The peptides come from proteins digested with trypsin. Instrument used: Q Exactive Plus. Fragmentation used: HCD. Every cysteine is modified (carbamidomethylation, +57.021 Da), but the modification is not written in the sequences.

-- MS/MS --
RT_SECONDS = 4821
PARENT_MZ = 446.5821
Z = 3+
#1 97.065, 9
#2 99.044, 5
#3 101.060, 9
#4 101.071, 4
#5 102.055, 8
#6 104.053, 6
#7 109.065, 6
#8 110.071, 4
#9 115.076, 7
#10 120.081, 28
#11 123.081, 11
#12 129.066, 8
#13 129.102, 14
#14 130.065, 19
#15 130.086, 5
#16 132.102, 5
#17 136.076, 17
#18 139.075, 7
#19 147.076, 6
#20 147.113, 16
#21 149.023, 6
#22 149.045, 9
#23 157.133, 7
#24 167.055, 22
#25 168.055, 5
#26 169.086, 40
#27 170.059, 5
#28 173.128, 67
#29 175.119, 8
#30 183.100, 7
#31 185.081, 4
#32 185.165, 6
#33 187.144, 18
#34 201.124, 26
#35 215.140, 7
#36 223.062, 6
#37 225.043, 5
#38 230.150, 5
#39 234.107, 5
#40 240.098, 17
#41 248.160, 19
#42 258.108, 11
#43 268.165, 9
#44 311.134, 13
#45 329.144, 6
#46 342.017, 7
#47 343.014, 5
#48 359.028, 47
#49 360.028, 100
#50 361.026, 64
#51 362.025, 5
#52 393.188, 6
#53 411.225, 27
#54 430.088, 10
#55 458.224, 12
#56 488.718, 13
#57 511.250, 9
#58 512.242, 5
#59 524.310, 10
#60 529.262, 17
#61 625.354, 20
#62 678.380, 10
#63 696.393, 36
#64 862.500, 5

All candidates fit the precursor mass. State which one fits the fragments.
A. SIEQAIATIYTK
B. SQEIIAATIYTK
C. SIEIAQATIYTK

The peptide is SIEQAIATIYTK (A). Matched fragment ions of the b and y series: 9 for A, 7 for B and 7 for C.

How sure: 0.99
Annotated peaks:
- a2, 173.128
- y6, 696.393
- y3, 411.225
- b2, 201.124
- y5, 625.354
- y2, 248.160
- imm Y, 136.076
- b5, 529.262
- y1, 147.113
- y1-H2O, 129.102
- int(EQA-H2O), 311.134
- b4, 458.224
- y6-H2O, 678.380
- y4, 524.310
- b5-H2O, 511.250
- imm E, 102.055
- int(EQA), 329.144
- y1-NH3, 130.086
- y2-H2O, 230.150
- y8-H2O, 862.500
- imm Q, 101.071